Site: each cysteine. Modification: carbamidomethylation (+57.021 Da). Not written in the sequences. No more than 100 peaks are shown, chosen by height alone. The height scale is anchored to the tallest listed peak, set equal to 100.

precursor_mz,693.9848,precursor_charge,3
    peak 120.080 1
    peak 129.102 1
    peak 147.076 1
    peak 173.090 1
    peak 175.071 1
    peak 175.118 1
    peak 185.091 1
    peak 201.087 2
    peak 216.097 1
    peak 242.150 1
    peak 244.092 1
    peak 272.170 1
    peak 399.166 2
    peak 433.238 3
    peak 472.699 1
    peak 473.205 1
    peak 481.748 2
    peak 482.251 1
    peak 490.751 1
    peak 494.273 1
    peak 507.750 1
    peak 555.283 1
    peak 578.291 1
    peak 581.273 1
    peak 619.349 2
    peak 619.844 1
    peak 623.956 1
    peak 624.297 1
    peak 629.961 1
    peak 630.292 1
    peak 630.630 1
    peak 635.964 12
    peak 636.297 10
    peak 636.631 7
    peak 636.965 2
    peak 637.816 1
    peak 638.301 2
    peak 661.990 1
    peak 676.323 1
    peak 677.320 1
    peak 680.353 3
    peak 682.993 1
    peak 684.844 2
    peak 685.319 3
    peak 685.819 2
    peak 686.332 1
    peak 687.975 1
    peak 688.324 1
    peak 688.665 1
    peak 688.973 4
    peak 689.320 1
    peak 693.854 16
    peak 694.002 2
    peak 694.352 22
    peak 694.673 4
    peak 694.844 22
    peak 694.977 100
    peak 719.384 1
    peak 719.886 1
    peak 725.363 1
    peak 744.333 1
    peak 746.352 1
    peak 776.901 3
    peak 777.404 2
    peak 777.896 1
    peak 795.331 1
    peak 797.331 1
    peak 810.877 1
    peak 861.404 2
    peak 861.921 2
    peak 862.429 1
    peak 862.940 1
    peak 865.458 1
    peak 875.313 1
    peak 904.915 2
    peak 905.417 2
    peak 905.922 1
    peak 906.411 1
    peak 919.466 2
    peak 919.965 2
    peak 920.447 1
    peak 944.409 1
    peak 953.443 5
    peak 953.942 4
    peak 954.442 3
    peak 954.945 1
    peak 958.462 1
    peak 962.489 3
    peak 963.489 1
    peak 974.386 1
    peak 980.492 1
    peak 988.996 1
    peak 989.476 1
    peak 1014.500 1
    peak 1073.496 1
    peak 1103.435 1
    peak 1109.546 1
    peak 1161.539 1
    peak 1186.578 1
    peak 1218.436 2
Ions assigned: 175.118 y1 +R, 578.291 y5, 962.489 y9, 481.748 y9++, 1109.546 y10 +F, 555.283 y10++, 746.352 y13++ +NMH, 810.877 y14++ +E, 861.404 y15++ +T, 904.915 y16++ +S, 953.443 y17++ +P, 635.964 y17+++, 175.071 b2 +SS, 944.409 b18-H2O++, 147.076 a2, 687.975 precursor-H2O+++, 120.080 F immonium, 482.251 y9++ isotope, 636.297 y17+++ isotope, 636.631 y17+++ 2nd isotope, 636.965 y17+++ 3rd isotope, 905.417 y16++ isotope, 905.922 y16++ 2nd isotope, 953.942 y17++ isotope, 954.442 y17++ 2nd isotope, 954.945 y17++ 3rd isotope, 963.489 y9 isotope
Putative peptide: SSPSTENMHFPSSISSQTR - 0.99
Molecular formula: C85H134N26O33S | Monoisotopic mass: 2078.9327 Da | Error: -0.1 ppm | Intensity explained: 22% | Observed mass: 2078.933 Da | Stretches of unproven order: N7-H9, P11-I14, S15-T18

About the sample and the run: Conditions of this sample: run type: standard. Fragmentation: HCD. These are synthetic peptides, not a digest.